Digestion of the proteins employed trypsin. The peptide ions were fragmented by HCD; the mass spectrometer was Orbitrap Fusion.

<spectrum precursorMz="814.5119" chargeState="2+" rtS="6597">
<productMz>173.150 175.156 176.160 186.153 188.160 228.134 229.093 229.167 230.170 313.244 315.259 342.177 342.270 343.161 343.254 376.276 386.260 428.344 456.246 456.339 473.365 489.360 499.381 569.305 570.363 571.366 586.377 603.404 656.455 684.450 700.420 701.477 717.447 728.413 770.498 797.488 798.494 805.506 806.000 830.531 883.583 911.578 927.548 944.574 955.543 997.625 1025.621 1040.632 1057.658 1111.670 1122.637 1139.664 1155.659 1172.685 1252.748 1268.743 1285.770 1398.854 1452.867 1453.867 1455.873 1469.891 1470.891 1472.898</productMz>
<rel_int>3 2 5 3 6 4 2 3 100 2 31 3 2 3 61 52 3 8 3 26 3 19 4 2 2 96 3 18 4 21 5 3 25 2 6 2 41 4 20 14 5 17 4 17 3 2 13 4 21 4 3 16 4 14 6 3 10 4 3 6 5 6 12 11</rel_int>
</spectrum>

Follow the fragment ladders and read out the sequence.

Precursor neutral mass is 1627.009 Da (m/z 814.5119, charge state 2+).

y series, read from the C-terminus, starting from water plus a proton (19.018):
y1 376.276: +357.258 = K(+229.16)
y2 489.360: +113.084 = L/I
y3 603.404: +114.044 = N
y4 717.447: +114.043 = N
y5 830.531: +113.084 = L/I
y6 944.574: +114.043 = N
y7 1057.658: +113.084 = L/I
y8 1172.685: +115.027 = D
y9 1285.770: +113.085 = L/I
Intact peptide (MH+) less the final y ion: 342.25 = L/I with the terminal +229.16

Stepping through the b ions from the N-terminus, beginning from a proton (1.007):
b1 343.254: +342.247 = L/I with the terminal +229.16
b2 456.339: +113.085 = L/I
b3 571.366: +115.027 = D
b4 684.450: +113.084 = L/I
b5 798.494: +114.044 = N
b6 911.578: +113.084 = L/I
b7 1025.621: +114.043 = N
b8 1139.664: +114.043 = N
b9 1252.748: +113.084 = L/I
Whole peptide (MH+, less water) minus the last b ion: 357.26 = K(+229.16)

Sequence matched: [TMT6plex]-LIDLNLNNIK[TMT6plex] (theoretical mass 1627.007 Da). Caveat: nothing in these steps tells L from I.

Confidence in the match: 99%
Annotation: {"228.134": "LN internal", "229.093": "NN internal", "230.170": "cleaved tag", "315.259": "a1", "342.177": "NLN internal", "343.161": "DLN internal", "343.254": "b1", "376.276": "y1", "428.344": "a2", "456.246": "IDLN internal", "456.339": "b2", "489.360": "y2", "571.366": "b3", "586.377": "y3-NH3", "603.404": "y3", "656.455": "a4", "684.450": "b4", "700.420": "y4-NH3", "717.447": "y4", "770.498": "a5", "798.494": "b5", "805.506": "p-H2O++", "806.000": "p-NH3++", "830.531": "y5", "883.583": "a6", "911.578": "b6", "927.548": "y6-NH3", "944.574": "y6", "997.625": "a7", "1025.621": "b7", "1040.632": "y7-NH3", "1057.658": "y7", "1111.670": "a8", "1122.637": "b8-NH3", "1139.664": "b8", "1155.659": "y8-NH3", "1172.685": "y8", "1252.748": "b9", "1268.743": "y9-NH3", "1285.770": "y9"}